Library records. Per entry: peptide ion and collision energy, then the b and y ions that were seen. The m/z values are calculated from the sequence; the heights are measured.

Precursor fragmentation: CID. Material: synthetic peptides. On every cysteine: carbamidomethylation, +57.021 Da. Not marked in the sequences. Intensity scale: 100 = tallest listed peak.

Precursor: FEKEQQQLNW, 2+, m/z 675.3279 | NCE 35
205.097 7 y1
277.118 15 b2
319.140 51 y2
405.213 9 b3
432.224 15 y3
459.719 2 b7 2+
516.261 14 b8 2+
534.256 16 b4
537.272 1 y8 2+
560.283 32 y4
573.283 100 b9 2+
601.794 6 y9 2+
662.314 33 b5
688.341 12 y5
790.373 41 b6
816.400 9 y6
918.432 35 b7
945.442 13 y7
1031.516 96 b8
1073.537 25 y8
1145.559 33 b9

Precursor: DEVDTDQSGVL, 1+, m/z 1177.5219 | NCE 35
459.172 1 b4
560.220 2 b5
675.247 3 b6
719.357 3 y7
803.305 8 b7
834.384 3 y8
890.337 13 b8
933.452 3 y9
947.359 8 b9
1046.427 100 b10

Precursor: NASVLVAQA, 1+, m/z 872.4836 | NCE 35
289.151 1 y3
372.188 2 b4
388.219 4 y4
485.272 22 b5
501.303 13 y5
584.340 69 b6
600.372 4 y6
655.377 67 b7
687.404 6 y7
758.441 1 y8
783.436 100 b8

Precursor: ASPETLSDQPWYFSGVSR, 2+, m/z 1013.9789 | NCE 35
418.241 2 y4
486.219 2 b5
505.273 5 y5
599.304 6 b6
613.801 2 y10 2+
652.341 10 y6
686.336 5 b7
771.373 5 y13 2+
801.362 4 b8
815.405 11 y7
821.897 3 y14 2+
929.421 15 b9
934.944 100 y16 2+
978.460 6 y17 2+
1001.484 2 y8
1026.474 1 b10
1098.537 41 y9
1212.553 5 b11
1226.595 16 y10
1341.622 16 y11
1375.616 6 b12
1428.654 26 y12
1522.685 4 b13
1541.738 9 y13
1609.717 4 b14
1642.786 1 y14
1666.738 2 b15
1765.807 4 b16

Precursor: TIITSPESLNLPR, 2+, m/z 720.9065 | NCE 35
215.139 5 b2
272.172 14 y2
328.223 8 b3
385.256 11 y3
429.271 6 b4
463.259 4 y8 2+
499.299 11 y4
506.775 3 y9 2+
516.303 11 b5
557.299 2 y10 2+
612.383 2 y5
613.841 54 y11 2+
670.383 1 y12 2+
699.415 4 y6
742.398 1 b7
828.457 2 y7
829.430 2 b8
925.510 100 y8
942.514 4 b9
1012.542 27 y9
1056.557 4 b10
1113.590 39 y10
1169.641 18 b11
1226.674 13 y11

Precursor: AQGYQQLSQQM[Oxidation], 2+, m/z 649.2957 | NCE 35
257.124 1 b3
294.112 11 y2
420.188 7 b4
422.170 16 y3
509.202 100 y4
548.246 20 b5
622.286 27 y5
676.305 19 b6
750.345 22 y6
789.389 87 b7
876.421 22 b8
878.404 12 y7
1004.480 31 b9
1041.467 3 y8
1132.538 23 b10

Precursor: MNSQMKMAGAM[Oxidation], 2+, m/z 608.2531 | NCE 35
237.090 17 y2
246.091 39 b2
294.112 44 y3
333.123 13 b3
360.662 9 b6 2+
365.149 27 y4
426.182 7 b7 2+
442.195 6 y8 2+
461.181 24 b4
485.711 23 y9 2+
490.212 4 b9 2+
496.189 31 y5
525.730 10 b10 2+
542.733 39 y10 2+
592.222 61 b5
624.284 79 y6
720.317 17 b6
755.325 77 y7
851.357 34 b7
883.383 26 y8
922.394 93 b8
970.415 100 y9
979.416 20 b9
1050.453 89 b10
1084.458 6 y10

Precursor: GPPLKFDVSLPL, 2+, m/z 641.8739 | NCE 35
229.155 40 y2
342.239 3 y3
365.218 1 b4
429.271 2 y4
493.313 2 b5
527.800 2 b10 2+
528.339 4 y5
564.837 2 y10 2+
576.327 6 b11 2+
613.363 4 y11 2+
755.409 2 b7
854.477 10 b8
918.529 2 y8
941.509 5 b9
1054.593 100 b10
1128.666 4 y10

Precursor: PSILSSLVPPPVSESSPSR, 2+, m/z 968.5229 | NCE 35
411.260 2 b4
498.292 1 b5
662.310 3 y6
698.408 6 b7
797.477 27 b8
894.529 1 b9
1042.516 2 y10
1139.569 100 y11
1238.638 10 y12
1351.722 1 y13